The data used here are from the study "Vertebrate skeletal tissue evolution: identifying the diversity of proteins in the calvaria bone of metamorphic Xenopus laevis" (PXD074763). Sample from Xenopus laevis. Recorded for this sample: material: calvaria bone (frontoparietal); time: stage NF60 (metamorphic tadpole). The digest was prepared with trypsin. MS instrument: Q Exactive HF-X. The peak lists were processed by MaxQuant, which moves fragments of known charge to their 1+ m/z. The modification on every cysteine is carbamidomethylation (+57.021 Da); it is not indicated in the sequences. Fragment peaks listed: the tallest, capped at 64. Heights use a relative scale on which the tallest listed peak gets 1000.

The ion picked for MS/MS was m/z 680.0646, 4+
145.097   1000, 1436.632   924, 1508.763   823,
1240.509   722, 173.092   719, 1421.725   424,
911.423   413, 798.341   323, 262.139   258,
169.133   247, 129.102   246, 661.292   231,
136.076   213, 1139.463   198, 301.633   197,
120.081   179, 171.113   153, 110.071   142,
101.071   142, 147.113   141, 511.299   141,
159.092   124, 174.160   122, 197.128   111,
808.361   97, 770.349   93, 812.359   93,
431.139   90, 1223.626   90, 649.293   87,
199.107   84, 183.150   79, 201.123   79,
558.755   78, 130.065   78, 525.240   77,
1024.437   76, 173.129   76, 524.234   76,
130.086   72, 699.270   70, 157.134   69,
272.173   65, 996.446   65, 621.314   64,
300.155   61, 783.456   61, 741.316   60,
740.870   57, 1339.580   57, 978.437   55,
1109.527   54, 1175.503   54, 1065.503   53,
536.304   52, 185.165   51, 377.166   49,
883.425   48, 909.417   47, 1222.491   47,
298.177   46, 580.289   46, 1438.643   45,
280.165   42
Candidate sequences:
- TALGPDEHYVPTPVTDDTFHFDDK 99%
Modified residues: none
Theoretical neutral mass: 2716.2293 Da
Mass error: +0.0 ppm
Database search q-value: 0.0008
From protein: Uncharacterized LOC100189571 precursor (alb.L, A3KMU4)
Position in protein: 513-536
Measured neutral mass: 2716.229 Da
Specificity: one end was not made by the enzyme
Residues whose order the peaks leave open: T1-A2, L3-T12
Fragment assignments: 110.071 imm. H; 120.081 imm. F; 129.102 y1-H2O+; 130.086 y1-NH3+; 136.076 imm. Y; 145.097 a2+; 147.113 y1+; 169.133 int. VP-CO; 171.113 int. LG; 173.092 b2+; 173.129 int. VT-CO; 197.128 int. VP; 199.107 int. PT; 201.123 int. VT; 262.139 y2+; 280.165 int. VPT-H2O; 298.177 int. VPT; 377.166 y3+; 524.234 y4+; 661.292 y5+; 741.316 int. PDEHYV; 808.361 y6+; 909.417 y7+; 1024.437 y8+; 1065.503 b10-H2O+; 1139.463 y9+; 1222.491 y10-H2O+; 1240.509 y10+; 1339.580 y11+; 1436.632 y12+